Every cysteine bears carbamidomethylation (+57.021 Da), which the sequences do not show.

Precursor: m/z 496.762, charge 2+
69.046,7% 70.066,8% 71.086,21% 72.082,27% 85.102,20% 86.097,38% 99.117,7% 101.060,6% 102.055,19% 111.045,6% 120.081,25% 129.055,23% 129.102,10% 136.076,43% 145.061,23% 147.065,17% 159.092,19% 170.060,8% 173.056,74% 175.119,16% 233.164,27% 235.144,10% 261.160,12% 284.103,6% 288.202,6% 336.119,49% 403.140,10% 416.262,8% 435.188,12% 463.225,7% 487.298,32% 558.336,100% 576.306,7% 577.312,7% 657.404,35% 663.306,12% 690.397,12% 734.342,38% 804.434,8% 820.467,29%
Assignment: [Carbamyl]-EYVAAQLR (0.99)
Theoretical neutral mass: 991.5087 Da | Explained intensity: 61% | Cleavages seen: 7 of 7 | Protein match: Scaffold attachment factor B2 (SAFB2, Q14151) | Taxon: Homo sapiens | Precursor neutral mass: 991.509 Da | Order not fixed by the main ion series: none
What each peak is: imm(V) (72.08); imm(L/I) (86.10); imm(E) (102.06); imm(Y) (136.08); a1 (145.06); b1 (173.06); y1 (175.12); y2 (288.20); b2 (336.12); y3 (416.26); b3 (435.19); y4 (487.30); y5 (558.34); y6 (657.40); y7 (820.47)

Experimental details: Biological source: Homo sapiens. Conditions of this sample: strain: U2OS; extract: His10-SUMO-2 conjugate purification (denaturing). Digest: trypsin. Which fragmentation method? HCD.